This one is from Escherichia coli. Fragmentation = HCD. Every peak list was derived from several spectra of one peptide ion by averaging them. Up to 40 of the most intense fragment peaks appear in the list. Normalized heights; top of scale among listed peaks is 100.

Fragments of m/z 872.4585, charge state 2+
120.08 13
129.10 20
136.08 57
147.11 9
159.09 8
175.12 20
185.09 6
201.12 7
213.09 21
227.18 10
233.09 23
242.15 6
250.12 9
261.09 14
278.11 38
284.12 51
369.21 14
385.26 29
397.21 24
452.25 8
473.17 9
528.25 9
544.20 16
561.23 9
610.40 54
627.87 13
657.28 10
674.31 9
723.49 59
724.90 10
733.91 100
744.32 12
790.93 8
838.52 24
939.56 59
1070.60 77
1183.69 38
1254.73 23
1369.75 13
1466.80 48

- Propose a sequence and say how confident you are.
  YNPDALMTDLPKPLR
Probability correct: 99%

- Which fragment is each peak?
  136.08 (immonium Y); 175.12 (y(1)); 185.09 (int(PD-CO)); 213.09 (int(PD)); 233.09 (int(MT)); 250.12 (a(2)); 261.09 (b(2)-NH3); 278.11 (b(2)); 284.12 (int(PDA)); 385.26 (y(3)); 397.21 (int(PDAL)); 473.17 (b(4)-NH3); 528.25 (int(PDALM)); 544.20 (b(5)-NH3); 561.23 (b(5)); 610.40 (y(5)); 627.87 (y(11)^2); 657.28 (b(6)-NH3); 674.31 (b(6)); 723.49 (y(6)); 724.90 (y(13)-H2O^2); 733.91 (y(13)^2); 790.93 (y(14)^2); 838.52 (y(7)); 939.56 (y(8)); 1070.60 (y(9)); 1183.69 (y(10)); 1254.73 (y(11)); 1369.75 (y(12)); 1466.80 (y(13))